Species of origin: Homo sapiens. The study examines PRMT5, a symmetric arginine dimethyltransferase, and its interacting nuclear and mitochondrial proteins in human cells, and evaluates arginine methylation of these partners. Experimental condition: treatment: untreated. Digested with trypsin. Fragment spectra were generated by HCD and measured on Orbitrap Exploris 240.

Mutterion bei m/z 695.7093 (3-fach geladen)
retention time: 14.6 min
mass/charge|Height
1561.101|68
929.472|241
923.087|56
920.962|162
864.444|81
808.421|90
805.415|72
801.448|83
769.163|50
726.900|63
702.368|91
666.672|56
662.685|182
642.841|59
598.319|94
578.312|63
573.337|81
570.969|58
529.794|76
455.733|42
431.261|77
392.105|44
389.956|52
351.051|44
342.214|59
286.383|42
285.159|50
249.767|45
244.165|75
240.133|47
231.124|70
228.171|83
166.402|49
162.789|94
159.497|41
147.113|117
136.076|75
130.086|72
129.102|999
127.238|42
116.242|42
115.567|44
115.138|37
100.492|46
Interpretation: VKNQYEKHKEVEAAQGVK
Confidence in the match: firm
Modified residues: none
Chemical formula: C91H149N27O29
Mass error: +2.2 ppm
Intensity explained: 67%
Protein: Eukaryotic translation initiation factor 5B (EIF5B, O60841)
Position in protein: 915-932
Taxon: Homo sapiens
Observed mass: 2084.106 Da
Fragment annotation: 129.102: y_1-H2O; 130.086: y_1-NH3; 136.076: Imm-Y; 147.113: y_1; 228.171: b_2; 342.214: b_3; 431.261: y_4; 529.794: y_10++; 573.337: y_6; 578.312: b_9++; 598.319: y_11++; 642.841: b_10++; 662.685: y_17+++; 702.368: y_7; 726.900: y_13++; 801.448: y_8; 808.421: y_14++; 920.962: y_16-NH3++; 929.472: y_16++